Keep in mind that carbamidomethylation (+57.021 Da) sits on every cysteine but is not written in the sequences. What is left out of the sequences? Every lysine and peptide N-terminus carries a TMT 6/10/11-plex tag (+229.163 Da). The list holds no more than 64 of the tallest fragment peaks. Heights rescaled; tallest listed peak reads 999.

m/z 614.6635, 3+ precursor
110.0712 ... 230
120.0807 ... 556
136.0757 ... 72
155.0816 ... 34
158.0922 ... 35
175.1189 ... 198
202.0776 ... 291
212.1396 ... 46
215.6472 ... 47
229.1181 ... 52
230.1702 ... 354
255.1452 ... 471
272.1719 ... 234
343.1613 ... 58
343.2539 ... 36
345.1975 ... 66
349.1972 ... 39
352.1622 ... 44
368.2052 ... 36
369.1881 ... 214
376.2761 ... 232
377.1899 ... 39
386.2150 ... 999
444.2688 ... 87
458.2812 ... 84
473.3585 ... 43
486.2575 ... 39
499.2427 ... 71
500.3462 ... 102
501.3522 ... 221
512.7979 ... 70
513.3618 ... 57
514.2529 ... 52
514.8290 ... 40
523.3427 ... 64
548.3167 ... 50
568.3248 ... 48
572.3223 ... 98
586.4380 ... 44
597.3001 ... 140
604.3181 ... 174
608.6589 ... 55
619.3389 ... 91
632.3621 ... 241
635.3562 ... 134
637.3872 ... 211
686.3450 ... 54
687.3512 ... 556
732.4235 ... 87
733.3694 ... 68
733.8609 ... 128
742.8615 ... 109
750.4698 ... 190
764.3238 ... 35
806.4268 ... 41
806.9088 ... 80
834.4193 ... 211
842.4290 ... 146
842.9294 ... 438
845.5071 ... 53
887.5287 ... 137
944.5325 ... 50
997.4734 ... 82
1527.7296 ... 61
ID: FNAGIIPGADGSDK with a sodium ion in place of a proton (+21.982 Da) (unlocalised)
Probability correct: 40%
Close rivals: other (60%)
Precursor neutral mass: 1840.969 Da
Peaks accounted for: Imm-F (120.0807); whole tag (230.1702); y1 (376.2761); y8++ (499.2427); precursor-H2O+++ (608.6589); b4 (619.3389); y4 (635.3562); b5 (732.4235); y13++ (733.3694); b6 (845.5071); y8 (997.4734)

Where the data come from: The sample material stems from Chryseobacterium sp. P567. Conditions of this sample: strain: WX1; material: cells; time: 24 h; medium: doxycycline degradation medium. Enzyme: trypsin. Spectra were acquired by HCD fragmentation; the instrument was Orbitrap Exploris 480.